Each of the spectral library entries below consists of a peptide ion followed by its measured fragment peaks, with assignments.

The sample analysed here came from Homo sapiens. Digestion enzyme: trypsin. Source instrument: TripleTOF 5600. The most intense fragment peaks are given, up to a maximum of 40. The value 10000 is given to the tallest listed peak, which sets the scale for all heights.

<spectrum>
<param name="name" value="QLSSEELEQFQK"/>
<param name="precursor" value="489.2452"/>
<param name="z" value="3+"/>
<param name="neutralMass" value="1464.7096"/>
<masses>84.045 86.095 102.054 120.079 147.112 197.127 214.153 225.121 233.164 242.152 243.134 258.145 275.170 276.132 387.161 396.716 422.246 527.258 528.236 533.275 545.258 550.297 602.792 644.313 656.280 656.299 656.317 657.296 661.324 661.350 662.323 674.273 674.306 679.349 705.356 769.378 787.392 792.423 792.447 921.479</masses>
<heights>1209 3472 1952 1597 798 1414 892 1165 1456 1206 984 1724 937 1686 1060 929 3096 1453 1534 3384 1725 5718 2220 1159 2094 1061 891 1080 1267 1624 1479 1322 5596 10000 825 1078 964 2021 1685 1060</heights>
<assignment>"E-H2O immonium" "L/I immonium" "E immonium" "F immonium" "y1" "" "a2" "b2-NH3" "" "b2" "EL internal" "y2-NH3" "y2" "" "" "y6 2+" "y3" "b5-H2O" "b5-NH3" "y4-NH3" "b5" "y4" "" "" "b6-H2O" "" "" "" "y5-H2O" "" "y5-NH3" "" "b6" "y5" "" "b7-H2O" "b7" "y6" "" "y7"</assignment>
</spectrum>
Est. probability: 0.99

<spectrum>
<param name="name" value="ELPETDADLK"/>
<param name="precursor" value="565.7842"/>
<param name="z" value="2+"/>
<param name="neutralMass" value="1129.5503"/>
<masses>86.098 173.129 197.122 199.109 201.127 215.141 226.120 227.103 242.186 243.138 260.189 260.202 277.154 290.149 360.196 375.228 378.198 403.150 435.714 443.184 444.720 444.737 446.265 513.277 513.781 514.210 561.291 611.221 629.231 629.263 642.309 662.329 662.357 773.353 791.386 870.415 888.399 888.430 888.451 904.465</masses>
<heights>1130 1105 872 860 737 5884 750 3267 803 1049 2146 3018 1105 739 2125 771 1351 1475 1354 1487 10000 2137 1376 775 1487 983 1140 938 3135 1868 2505 2988 2507 1054 4182 750 2236 4275 6362 1118</heights>
<assignment>"L/I immonium" "" "" "PE-CO internal" "" "a2" "" "PE internal" "" "b2" "" "y2" "" "" "" "y3" "" "TDAD internal" "y8-H2O 2+" "PETD internal" "y8 2+" "" "y4" "" "" "" "y5" "" "" "" "" "y6" "" "y7-H2O" "y7" "y8-H2O" "" "y8" "" ""</assignment>
</spectrum>
Est. probability: 0.99

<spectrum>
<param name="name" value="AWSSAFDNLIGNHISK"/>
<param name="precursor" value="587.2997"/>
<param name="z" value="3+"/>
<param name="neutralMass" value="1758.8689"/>
<masses>86.095 173.125 187.083 201.124 228.092 230.127 235.105 258.123 263.103 274.186 376.189 422.217 484.283 598.334 616.294 655.359 664.859 672.844 686.362 686.392 694.318 694.340 708.366 716.359 735.339 742.880 751.872 751.902 768.423 768.444 768.471 771.375 780.890 799.470 799.493 831.385 995.607 1031.526 1110.566 1110.612</masses>
<heights>935 1161 1691 502 678 2151 2678 1737 3306 1641 2323 1031 621 507 668 4180 519 619 1655 10000 527 604 600 1309 552 587 1108 2878 502 2181 581 730 507 2343 1041 806 646 637 601 631</heights>
<assignment>"L/I immonium" "" "" "" "" "a2" "" "b2" "" "" "" "IGNH internal" "y4" "y5" "" "y6" "y12 2+" "" "" "" "" "" "y13 2+" "" "" "y14-H2O 2+" "y14 2+" "" "" "y7" "" "" "" "" "" "" "" "" "" "y10"</assignment>
</spectrum>
Est. probability: 0.99